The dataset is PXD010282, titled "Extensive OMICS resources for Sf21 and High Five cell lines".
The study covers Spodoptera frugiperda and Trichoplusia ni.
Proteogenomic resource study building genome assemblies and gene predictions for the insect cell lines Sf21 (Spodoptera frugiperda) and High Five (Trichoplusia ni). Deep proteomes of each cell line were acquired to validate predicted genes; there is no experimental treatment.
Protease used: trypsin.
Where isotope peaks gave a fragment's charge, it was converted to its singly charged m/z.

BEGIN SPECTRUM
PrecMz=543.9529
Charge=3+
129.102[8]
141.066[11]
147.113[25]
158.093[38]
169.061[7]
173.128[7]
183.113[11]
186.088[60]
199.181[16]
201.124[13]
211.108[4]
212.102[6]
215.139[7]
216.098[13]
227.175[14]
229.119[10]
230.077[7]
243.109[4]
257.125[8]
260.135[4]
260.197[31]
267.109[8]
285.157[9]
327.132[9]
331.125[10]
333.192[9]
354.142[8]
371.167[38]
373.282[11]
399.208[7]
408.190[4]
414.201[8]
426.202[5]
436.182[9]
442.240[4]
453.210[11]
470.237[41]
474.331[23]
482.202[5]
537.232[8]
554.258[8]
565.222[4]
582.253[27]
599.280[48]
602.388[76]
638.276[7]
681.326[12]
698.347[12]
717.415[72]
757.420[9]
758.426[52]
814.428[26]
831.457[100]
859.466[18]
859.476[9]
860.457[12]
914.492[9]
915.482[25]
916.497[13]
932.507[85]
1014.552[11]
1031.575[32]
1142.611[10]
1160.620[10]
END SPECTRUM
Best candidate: NAGQVEVTNDGATILK [confident]
Modifications: none; Formula: C68H116N20O26; Theoretical neutral mass: 1628.8370 Da; Explained intensity: 82%; Bonds covered: 13 of 15; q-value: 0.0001; Measured neutral mass: 1628.837 Da; Order not fixed by the main ion series: N1-A2, G11-A12
Peak labels: 129.102 [y1-H2O]; 147.113 [y1]; 158.093 [a2]; 169.061 [b2-NH3]; 173.128 [internal VT-CO]; 183.113 [internal VT-H2O]; 186.088 [b2]; 199.181 [internal IL-CO]; 201.124 [internal VT]; 211.108 [internal VE-H2O]; 215.139 [internal TI]; 216.098 [internal TN]; 227.175 [internal IL]; 229.119 [internal VE]; 230.077 [internal ND]; 243.109 [b3]; 257.125 [internal AGQ]; 260.197 [y2]; 285.157 [internal GQV]; 331.125 [internal TND]; 354.142 [b4-NH3]; 371.167 [b4]; 373.282 [y3]; 414.201 [internal GQVE]; 442.240 [a5]; 453.210 [b5-NH3]; 470.237 [b5]; 474.331 [y4]; 582.253 [b6-NH3]; 599.280 [b6]; 602.388 [y6]; 681.326 [b7-NH3]; 698.347 [b7]; 717.415 [y7]; 814.428 [y8-NH3]; 831.457 [y8]; 914.492 [y9-H2O]; 915.482 [y9-NH3]; 932.507 [y9]; 1014.552 [y10-NH3]; 1031.575 [y10]; 1142.611 [y11-H2O]; 1160.620 [y11]